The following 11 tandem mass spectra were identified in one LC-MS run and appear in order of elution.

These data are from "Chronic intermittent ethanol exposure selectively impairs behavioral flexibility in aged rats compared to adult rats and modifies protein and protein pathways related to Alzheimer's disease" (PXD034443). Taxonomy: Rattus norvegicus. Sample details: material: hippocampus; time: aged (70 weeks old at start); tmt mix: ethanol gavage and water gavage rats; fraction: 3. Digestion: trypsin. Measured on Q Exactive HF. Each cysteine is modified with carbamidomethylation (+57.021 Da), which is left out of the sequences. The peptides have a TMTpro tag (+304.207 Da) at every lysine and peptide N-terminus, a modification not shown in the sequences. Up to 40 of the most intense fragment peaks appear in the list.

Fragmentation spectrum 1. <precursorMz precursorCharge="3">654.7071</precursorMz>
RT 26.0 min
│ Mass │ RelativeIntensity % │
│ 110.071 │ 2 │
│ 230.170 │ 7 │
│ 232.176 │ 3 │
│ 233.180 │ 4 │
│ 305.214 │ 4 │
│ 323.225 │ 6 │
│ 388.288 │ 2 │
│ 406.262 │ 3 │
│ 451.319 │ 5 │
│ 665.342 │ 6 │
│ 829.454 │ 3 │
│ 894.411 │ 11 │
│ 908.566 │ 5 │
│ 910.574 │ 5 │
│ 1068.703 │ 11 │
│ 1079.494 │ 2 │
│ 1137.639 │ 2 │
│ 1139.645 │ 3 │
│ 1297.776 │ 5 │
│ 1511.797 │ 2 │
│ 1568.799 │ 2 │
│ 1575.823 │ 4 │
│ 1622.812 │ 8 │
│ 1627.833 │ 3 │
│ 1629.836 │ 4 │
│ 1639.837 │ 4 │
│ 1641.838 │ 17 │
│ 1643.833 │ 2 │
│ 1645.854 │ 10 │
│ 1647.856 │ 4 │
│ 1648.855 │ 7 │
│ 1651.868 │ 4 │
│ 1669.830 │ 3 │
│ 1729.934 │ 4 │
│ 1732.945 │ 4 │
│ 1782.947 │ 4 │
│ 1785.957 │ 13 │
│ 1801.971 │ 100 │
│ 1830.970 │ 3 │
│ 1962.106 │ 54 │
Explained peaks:
y1	451.32
y4	1068.70
y6	1297.78
b1	406.26
b4	665.34
b6	894.41
b8	1079.49
b9	1511.80
prec	1962.11
tag ion	305.21
Proposed peptide: TSGDNDGQKK
Match confidence: 90%
Molecular formula: C64[13C]21H143N17[15N]6O28
Share of listed intensity explained: 30%
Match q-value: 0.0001

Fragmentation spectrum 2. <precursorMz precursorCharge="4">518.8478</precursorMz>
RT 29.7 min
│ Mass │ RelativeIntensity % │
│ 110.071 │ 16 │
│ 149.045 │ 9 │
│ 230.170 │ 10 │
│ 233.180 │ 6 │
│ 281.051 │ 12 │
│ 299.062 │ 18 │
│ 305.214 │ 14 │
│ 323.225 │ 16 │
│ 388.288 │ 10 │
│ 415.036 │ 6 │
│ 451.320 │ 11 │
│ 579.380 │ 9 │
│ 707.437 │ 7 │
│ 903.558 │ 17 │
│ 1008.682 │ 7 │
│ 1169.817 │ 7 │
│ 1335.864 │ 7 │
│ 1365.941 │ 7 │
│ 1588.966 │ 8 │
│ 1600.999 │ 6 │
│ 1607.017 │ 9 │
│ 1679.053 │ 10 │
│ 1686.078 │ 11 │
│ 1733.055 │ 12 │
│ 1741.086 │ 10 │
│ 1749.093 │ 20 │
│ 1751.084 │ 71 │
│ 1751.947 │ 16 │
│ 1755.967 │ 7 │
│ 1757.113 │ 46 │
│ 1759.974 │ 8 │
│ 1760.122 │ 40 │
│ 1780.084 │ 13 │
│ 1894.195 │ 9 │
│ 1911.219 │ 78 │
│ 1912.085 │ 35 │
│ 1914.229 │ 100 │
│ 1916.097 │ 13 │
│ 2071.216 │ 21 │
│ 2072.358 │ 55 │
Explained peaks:
y1	451.32
y2	579.38
y3	707.44
y5	903.56
y6	1335.86
b2	1169.82
b4	1365.94
prec	2072.36
tag ion	305.21
Proposed peptide: KKPVQQK
Match confidence: 90%
Molecular formula: C70[13C]28H170N16[15N]8O22
Share of listed intensity explained: 17%
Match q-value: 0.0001

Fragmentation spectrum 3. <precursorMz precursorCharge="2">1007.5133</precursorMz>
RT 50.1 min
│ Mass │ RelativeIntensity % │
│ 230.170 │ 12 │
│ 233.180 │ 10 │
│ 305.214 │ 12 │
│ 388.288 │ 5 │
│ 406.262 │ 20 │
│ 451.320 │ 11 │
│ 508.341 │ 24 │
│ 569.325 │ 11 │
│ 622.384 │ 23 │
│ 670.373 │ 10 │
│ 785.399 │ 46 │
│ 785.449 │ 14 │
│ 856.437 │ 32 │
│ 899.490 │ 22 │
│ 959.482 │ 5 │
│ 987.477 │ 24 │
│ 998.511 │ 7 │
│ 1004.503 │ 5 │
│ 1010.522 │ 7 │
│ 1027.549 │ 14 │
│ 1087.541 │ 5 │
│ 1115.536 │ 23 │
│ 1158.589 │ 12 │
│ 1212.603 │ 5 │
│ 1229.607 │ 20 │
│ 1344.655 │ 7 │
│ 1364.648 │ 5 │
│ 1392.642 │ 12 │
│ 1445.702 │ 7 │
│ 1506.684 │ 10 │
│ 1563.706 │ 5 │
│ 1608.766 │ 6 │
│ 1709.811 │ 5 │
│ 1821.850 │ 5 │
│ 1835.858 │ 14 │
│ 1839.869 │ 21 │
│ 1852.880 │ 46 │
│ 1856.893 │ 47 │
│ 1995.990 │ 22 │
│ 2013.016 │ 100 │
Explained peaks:
y1	451.32
y2	508.34
y3	622.38
y4	785.45
y5	899.49
y6	1027.55
y7	1158.59
y9	1344.66
y10	1445.70
y11	1608.77
b1	406.26
b2	569.33
b3	670.37
b4	785.40
b5	856.44
b6	987.48
b7	1115.54
b9	1392.64
b10	1506.68
b11	1563.71
y6-17	1010.52
y8-17	1212.60
a6	959.48
a7	1087.54
a9	1364.65
prec-18^2+	998.51
tag ion	305.21
Proposed peptide: TYTDAMQNYNGK
Match confidence: 99%
Molecular formula: C75[13C]14H138N18[15N]4O28S
Share of listed intensity explained: 55%
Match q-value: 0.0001

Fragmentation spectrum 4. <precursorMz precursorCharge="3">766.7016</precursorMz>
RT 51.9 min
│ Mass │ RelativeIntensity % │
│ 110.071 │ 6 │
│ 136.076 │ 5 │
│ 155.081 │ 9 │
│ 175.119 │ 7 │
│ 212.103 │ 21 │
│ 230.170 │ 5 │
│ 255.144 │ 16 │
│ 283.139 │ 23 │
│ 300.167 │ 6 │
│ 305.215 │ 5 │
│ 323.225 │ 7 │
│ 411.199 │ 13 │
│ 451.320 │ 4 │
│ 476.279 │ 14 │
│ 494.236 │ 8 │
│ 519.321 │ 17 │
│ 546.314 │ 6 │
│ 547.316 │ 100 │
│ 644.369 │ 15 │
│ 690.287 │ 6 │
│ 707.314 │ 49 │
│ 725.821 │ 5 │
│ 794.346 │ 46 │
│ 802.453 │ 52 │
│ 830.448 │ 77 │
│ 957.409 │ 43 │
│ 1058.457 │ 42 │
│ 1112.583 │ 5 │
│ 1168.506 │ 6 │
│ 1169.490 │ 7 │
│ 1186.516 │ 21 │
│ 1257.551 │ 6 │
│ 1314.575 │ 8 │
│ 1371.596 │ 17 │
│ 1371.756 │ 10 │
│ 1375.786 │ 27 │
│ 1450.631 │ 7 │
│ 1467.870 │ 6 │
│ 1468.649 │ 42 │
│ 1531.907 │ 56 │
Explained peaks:
y1	175.12
y6	707.31
y7	794.35
y8	957.41
y9	1058.46
y10	1186.52
y11	1257.55
y12	1314.58
y13	1371.60
y14	1468.65
b3	476.28
b4	547.32
b5	644.37
b6	830.45
b10	1112.58
y6-17	690.29
y10-18	1168.51
y10-17	1169.49
y14-18	1450.63
y14-18^2+	725.82
a4	519.32
a6	802.45
internal-PG	155.08
internal-PGG	212.10
internal-GGAP	283.14
internal-PGGAQ	411.20
imm Y	136.08
tag ion	305.22
Proposed peptide: GGGAPWPGGAQTYSPSSTCR
Match confidence: 99%
Molecular formula: C92[13C]7H149N27[15N]2O32S
Share of listed intensity explained: 81%
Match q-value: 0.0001

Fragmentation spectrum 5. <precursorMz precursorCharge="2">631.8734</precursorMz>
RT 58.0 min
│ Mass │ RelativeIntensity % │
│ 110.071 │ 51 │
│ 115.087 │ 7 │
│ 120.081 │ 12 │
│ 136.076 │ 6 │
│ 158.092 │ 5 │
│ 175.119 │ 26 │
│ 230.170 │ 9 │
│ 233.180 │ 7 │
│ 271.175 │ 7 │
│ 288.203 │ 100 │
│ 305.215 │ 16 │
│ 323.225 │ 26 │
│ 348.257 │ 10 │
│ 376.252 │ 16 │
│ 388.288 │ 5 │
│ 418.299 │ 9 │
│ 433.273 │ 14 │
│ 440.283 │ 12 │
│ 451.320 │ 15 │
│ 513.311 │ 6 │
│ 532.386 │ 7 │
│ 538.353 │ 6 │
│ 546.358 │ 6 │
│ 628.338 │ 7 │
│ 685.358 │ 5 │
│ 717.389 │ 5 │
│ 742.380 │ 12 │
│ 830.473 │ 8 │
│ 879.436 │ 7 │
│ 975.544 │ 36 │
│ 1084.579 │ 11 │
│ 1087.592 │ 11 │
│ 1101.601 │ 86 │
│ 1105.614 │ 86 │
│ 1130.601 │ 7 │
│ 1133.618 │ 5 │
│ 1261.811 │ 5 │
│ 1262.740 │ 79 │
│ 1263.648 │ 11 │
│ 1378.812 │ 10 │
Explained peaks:
y1	175.12
y2	288.20
y7	717.39
y8	830.47
b1	433.27
b2	546.36
b7	975.54
y1-17	158.09
y2-17	271.18
prec	1262.74
tag ion	305.22
Proposed peptide: QLSGLGDLR
Match confidence: 99%
Molecular formula: C48[13C]7H96N14[15N]2O17
Share of listed intensity explained: 39%
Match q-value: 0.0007

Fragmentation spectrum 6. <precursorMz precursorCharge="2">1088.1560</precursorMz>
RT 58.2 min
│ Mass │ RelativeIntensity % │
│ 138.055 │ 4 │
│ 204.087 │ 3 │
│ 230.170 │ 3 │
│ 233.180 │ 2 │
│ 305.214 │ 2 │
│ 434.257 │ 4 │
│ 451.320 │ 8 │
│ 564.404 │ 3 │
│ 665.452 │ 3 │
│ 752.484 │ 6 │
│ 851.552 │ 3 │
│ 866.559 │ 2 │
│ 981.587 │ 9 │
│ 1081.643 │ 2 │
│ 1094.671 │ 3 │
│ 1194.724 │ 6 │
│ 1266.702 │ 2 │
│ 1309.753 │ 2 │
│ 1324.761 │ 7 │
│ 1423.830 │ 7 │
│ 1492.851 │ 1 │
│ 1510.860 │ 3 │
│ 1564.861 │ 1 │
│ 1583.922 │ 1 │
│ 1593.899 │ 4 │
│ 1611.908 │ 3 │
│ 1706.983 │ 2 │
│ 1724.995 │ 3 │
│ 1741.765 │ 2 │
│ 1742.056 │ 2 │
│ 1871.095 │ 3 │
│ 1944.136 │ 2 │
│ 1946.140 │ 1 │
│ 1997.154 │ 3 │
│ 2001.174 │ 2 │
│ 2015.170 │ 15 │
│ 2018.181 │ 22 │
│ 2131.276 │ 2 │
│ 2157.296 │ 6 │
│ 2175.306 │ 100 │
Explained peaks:
y1	451.32
y2	564.40
y3	665.45
y4	752.48
y5	851.55
y7	1081.64
y8	1194.72
y9	1309.75
y10	1742.06
b1	434.26
b2	866.56
b3	981.59
b4	1094.67
b6	1324.76
b7	1423.83
b8	1510.86
b9	1611.91
b10	1725.00
b8-18	1492.85
b9-18	1593.90
b10-18	1706.98
a9	1583.92
prec	2175.31
tag ion	305.21
Proposed peptide: EKDLTEVSTLK
Match confidence: 99%
Molecular formula: C78[13C]21H170N16[15N]6O30
Share of listed intensity explained: 72%
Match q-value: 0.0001

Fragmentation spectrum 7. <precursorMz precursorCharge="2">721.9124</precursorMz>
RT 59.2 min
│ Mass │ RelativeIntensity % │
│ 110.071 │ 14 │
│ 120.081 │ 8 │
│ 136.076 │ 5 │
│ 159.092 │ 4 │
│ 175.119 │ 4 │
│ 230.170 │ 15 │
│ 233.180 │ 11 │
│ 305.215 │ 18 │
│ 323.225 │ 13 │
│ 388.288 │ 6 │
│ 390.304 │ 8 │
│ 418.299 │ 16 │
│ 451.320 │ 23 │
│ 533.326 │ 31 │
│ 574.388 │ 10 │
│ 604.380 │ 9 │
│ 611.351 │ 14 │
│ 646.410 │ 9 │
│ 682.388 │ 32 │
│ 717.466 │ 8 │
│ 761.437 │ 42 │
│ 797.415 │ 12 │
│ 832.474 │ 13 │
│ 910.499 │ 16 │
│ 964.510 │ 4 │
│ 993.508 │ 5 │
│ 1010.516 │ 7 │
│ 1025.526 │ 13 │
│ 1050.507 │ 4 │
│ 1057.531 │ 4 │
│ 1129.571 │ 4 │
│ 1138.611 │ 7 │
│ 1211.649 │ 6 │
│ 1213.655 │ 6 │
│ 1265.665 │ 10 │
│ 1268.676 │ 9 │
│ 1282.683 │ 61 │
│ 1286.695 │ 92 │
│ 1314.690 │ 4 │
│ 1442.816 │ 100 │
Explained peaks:
y1	451.32
y2	611.35
y3	682.39
y4	797.42
y5	910.50
y6	1025.53
b1	418.30
b2	533.33
b3	646.41
b4	761.44
b5	832.47
a1	390.30
prec	1442.82
tag ion	305.22
Proposed peptide: LDLDACK
Match confidence: 99%
Molecular formula: C50[13C]14H109N11[15N]4O19S
Share of listed intensity explained: 51%
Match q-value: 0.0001

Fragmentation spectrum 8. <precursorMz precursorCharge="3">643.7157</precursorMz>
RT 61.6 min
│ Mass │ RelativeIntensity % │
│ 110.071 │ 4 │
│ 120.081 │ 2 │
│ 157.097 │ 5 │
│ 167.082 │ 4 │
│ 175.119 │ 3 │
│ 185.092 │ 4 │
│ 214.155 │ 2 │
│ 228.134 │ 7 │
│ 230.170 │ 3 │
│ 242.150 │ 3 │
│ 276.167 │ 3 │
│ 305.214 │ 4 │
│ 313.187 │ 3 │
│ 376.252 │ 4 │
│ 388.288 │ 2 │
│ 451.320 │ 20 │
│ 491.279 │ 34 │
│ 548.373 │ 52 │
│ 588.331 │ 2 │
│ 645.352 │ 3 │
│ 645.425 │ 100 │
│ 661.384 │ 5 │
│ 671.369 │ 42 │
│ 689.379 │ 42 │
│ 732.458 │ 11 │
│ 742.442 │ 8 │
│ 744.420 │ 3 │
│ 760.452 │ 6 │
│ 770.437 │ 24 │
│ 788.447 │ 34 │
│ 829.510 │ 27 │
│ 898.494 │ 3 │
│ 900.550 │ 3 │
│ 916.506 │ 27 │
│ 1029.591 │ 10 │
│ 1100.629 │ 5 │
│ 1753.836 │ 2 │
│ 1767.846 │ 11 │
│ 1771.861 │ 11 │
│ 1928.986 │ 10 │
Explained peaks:
y1	451.32
y2	548.37
y3	645.43
y4	732.46
y5	829.51
y6	900.55
b1	376.25
b2	491.28
b3	588.33
b4	689.38
b5	788.45
b6	916.51
b7	1029.59
b8	1100.63
b4-18	671.37
b5-18	770.44
b6-18	898.49
a4	661.38
a5	760.45
internal-PS-28	157.10
internal-PS-18	167.08
internal-PS	185.09
internal-QL-28	214.16
internal-VQ	228.13
internal-QL	242.15
internal-QLA	313.19
tag ion	305.21
Proposed peptide: ADPTVQLAPSPPK
Match confidence: 99%
Molecular formula: C75[13C]14H147N17[15N]4O25
Share of listed intensity explained: 88%
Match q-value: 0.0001

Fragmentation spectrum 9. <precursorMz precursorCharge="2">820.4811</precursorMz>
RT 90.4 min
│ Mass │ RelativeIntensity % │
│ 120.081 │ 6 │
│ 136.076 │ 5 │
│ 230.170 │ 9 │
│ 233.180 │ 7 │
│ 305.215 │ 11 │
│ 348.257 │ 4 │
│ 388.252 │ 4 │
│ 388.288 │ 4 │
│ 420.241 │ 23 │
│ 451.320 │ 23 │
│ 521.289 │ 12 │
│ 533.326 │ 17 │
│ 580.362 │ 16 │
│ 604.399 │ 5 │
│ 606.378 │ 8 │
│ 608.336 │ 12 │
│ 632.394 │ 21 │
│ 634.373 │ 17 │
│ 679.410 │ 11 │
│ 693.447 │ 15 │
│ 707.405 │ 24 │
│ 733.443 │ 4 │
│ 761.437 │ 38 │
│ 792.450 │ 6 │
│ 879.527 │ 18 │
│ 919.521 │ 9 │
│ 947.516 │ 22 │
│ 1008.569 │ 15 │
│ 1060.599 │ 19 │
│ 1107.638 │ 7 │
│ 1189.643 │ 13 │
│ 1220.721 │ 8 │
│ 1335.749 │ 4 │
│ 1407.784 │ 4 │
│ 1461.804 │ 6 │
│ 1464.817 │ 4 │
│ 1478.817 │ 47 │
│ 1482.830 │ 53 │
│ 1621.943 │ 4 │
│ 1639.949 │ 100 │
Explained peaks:
y1	451.32
y2	580.36
y3	693.45
y4	879.53
y5	1008.57
y6	1107.64
y7	1220.72
b1	420.24
b2	533.33
b3	632.39
b4	761.44
b5	947.52
b6	1060.60
b7	1189.64
a3	604.40
a4	733.44
a5	919.52
prec	1639.95
tag ion	305.22
Proposed peptide: DLVEWLEK
Match confidence: 99%
Molecular formula: C64[13C]14H124N12[15N]4O21
Share of listed intensity explained: 60%
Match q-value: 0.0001

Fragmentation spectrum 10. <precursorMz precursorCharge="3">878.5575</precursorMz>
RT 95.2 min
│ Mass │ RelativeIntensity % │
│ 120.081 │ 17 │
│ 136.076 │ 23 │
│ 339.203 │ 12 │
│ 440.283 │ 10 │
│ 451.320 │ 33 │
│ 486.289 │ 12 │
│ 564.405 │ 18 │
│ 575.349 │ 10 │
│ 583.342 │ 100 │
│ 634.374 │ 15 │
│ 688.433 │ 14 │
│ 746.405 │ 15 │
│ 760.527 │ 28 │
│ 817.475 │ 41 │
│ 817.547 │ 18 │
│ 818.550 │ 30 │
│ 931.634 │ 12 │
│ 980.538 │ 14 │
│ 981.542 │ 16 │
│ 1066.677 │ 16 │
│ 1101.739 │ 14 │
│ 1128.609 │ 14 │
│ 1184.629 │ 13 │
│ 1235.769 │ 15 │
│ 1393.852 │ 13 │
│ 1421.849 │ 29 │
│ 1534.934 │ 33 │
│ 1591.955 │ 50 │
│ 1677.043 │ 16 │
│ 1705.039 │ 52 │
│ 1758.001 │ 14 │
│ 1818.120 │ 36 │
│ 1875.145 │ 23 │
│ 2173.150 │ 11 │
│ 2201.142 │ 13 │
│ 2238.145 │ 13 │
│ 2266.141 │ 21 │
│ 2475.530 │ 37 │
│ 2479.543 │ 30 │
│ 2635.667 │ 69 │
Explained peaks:
y1	451.32
y2	564.41
y4	760.53
y5	817.55
b3	634.37
b4	1066.68
Proposed peptide: TIDKPAWLGLLGPVIK
Match confidence: 90%
Molecular formula: C107[13C]21H212N22[15N]6O29
Share of listed intensity explained: 13%
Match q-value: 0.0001

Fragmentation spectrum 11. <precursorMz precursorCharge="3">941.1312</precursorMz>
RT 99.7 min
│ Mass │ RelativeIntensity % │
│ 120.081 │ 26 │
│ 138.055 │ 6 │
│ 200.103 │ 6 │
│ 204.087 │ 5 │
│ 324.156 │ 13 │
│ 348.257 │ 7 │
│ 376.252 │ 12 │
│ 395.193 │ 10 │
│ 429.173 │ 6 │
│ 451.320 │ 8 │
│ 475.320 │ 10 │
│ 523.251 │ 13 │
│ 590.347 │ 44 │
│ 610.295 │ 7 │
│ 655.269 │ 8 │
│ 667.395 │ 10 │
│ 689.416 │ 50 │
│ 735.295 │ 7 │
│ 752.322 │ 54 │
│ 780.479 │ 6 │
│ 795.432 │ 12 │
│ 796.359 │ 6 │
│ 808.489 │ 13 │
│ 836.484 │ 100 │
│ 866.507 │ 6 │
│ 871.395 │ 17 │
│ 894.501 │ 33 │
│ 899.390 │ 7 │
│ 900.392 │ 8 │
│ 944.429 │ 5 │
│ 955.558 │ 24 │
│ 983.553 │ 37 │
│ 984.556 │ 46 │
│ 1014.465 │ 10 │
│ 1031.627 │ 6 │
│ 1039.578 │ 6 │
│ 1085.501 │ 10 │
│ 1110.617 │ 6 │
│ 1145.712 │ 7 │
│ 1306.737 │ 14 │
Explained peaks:
y5	610.30
y7	796.36
y9	1014.47
y10	1085.50
b5	795.43
b6	894.50
y16-18^2+	871.40
a6	866.51
imm F	120.08
Proposed peptide: NFATGVPAVSMDELAAFADSYGQR
Match confidence: 90%
Molecular formula: C118[13C]7H190N30[15N]2O40S
Share of listed intensity explained: 18%
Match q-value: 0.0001